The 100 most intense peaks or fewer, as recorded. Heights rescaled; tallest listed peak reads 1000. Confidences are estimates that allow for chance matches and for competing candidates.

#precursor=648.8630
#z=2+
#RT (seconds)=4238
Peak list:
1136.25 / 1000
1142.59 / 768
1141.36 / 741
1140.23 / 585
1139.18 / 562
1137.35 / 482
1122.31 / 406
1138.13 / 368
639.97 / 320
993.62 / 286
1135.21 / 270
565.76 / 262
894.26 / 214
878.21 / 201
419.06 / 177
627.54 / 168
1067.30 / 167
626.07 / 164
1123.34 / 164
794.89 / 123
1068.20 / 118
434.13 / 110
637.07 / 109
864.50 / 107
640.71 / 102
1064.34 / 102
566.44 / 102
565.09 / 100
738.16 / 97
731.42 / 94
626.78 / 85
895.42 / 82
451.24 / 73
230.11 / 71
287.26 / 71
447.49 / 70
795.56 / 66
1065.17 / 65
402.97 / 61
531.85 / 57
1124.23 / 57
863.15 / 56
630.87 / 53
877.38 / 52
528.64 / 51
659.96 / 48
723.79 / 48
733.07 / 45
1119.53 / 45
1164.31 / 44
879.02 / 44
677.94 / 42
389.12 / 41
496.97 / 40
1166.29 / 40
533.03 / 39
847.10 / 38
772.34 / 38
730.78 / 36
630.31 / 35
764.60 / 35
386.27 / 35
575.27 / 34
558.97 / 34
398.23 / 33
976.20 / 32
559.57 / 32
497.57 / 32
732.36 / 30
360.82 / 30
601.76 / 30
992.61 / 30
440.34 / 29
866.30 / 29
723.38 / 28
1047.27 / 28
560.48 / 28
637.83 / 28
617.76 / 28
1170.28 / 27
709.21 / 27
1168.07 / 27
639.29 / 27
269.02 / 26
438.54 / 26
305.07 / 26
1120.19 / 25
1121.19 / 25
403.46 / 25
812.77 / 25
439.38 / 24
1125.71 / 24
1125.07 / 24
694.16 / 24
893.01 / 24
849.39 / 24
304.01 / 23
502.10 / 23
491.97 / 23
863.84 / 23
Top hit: (tmtpro)-NFATGVVER, 99%
PTMs: a TMTpro tag on the N-terminus
Chemical formula: C51[13C]7H94N14[15N]2O17
Share of listed intensity explained: 18%
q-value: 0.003
Neutral mass: 1295.711 Da
Assignments: b8 at 1122.31, precursor-H2O²⁺ at 639.97, b6 at 894.26, y8 at 878.21, b1 at 419.06, b8 M+1 at 1123.34, b3 at 637.07, b4 at 738.16, y7 at 731.42, b6 M+1 at 895.42, y3 at 402.97, y8 M+1 at 879.02, y7 M+1 at 732.36, y2 at 304.01, y4 at 502.10

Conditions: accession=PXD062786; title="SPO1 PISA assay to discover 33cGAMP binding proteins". Source organism: Bacillus phage SPO1. The sample: material: phage-infected cell lysate; extract: soluble protein after heat treatment (PISA); multiplexed conditions: buffer control, 3′3′-cGAMP 200 µM, 3′3′-cGG 200 µM; heat gradient 48–58 °C. Digestion was done with trypsin. Mass spectrometer Orbitrap Eclipse, fragmentation CID. Fragments were measured at unit resolution, so match them within 0.5 m/z.